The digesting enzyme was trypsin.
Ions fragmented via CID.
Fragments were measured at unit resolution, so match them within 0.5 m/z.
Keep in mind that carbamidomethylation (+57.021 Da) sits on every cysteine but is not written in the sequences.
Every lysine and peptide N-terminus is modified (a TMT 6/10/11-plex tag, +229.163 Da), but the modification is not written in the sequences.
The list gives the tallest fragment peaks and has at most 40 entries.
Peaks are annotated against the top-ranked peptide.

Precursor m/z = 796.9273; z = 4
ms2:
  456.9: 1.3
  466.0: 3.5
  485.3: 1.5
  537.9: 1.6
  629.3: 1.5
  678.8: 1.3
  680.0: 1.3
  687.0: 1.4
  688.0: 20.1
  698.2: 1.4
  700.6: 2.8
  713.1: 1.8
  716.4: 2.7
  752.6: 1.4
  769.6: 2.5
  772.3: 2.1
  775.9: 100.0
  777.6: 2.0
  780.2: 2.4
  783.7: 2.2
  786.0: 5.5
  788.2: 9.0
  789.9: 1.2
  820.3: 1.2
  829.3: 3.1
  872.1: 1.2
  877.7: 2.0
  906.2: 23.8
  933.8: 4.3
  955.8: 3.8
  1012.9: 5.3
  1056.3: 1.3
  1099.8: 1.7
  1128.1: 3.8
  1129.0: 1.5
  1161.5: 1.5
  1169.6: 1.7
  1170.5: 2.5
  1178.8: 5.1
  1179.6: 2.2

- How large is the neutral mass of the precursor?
  Computed: 3183.680 Da. Method: (m/z − 1.00728) × 4.

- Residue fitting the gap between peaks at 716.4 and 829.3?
  The residue matching the gap of 112.9 is leucine or isoleucine (L/I), residue mass 113.1.

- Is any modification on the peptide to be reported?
  No modifications to list.

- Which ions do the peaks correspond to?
  769.6: y13^2 | 906.2: y16^2 +GDT | 955.8: y17^2 +V | 1128.1: y21^2 | 1178.8: y22^2 +T | 716.4: b5 | 829.3: b6 +I | 688.0: b12^2

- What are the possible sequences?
  SVVNSITGSSNVGDTLPTGQLSNIPWRR
Posterior probability: 99%
Alternative assignments: n/a

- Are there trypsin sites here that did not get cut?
  1: after R27.

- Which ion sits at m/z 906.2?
  At m/z 906.2 the ion is y16^2, which denotes the last 16 residues (GDTLPTGQLSNIPWRR), charge 2+.